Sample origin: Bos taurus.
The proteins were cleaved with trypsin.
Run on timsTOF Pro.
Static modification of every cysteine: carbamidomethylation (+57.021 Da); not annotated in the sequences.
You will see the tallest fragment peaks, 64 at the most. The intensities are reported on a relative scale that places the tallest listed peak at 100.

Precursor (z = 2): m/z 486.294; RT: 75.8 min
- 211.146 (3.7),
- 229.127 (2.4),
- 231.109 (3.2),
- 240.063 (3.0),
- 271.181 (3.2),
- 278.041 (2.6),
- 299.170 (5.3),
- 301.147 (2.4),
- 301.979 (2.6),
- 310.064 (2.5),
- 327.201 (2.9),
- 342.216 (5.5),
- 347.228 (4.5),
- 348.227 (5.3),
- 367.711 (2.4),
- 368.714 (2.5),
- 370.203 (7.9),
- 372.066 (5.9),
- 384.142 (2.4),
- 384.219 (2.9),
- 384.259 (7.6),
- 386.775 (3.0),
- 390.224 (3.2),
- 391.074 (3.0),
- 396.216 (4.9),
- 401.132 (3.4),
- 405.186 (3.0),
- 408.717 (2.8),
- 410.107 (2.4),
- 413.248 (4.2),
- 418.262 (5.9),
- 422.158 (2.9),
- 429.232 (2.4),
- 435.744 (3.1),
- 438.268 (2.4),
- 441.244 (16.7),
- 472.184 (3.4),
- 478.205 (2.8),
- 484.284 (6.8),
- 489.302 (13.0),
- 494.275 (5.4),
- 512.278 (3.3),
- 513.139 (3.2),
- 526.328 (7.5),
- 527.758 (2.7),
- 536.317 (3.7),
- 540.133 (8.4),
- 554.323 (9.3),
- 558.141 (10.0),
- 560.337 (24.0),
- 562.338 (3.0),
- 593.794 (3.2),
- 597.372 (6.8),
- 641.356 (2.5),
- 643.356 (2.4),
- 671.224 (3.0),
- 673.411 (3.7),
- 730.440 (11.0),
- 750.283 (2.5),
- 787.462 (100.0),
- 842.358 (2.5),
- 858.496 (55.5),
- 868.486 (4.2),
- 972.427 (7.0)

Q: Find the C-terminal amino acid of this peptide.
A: Lysine, symbol K.

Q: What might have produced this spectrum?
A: LAGGIAAAISK
Reliability: 99%

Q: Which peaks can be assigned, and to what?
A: 299.170 -> b4+, 327.201 -> int(IAAA), 347.228 -> y3+, 418.262 -> y4+, 489.302 -> y5+, 526.328 -> a7+, 536.317 -> b7-H2O+, 554.323 -> b7+, 560.337 -> y6+, 673.411 -> y7+, 730.440 -> y8+, 787.462 -> y9+, 858.496 -> y10+

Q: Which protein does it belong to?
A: ADP/ATP translocase 3 (SLC25A6, P32007), residues 13 to 23.

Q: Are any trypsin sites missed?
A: No missed cleavages.

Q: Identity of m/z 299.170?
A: m/z 299.170 is assigned as b4+, that is, the first 4 residues (LAGG), charge 1+.

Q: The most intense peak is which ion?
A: Assignment for m/z 787.462: y9+, i.e. the last 9 residues (GGIAAAISK), charge 1+.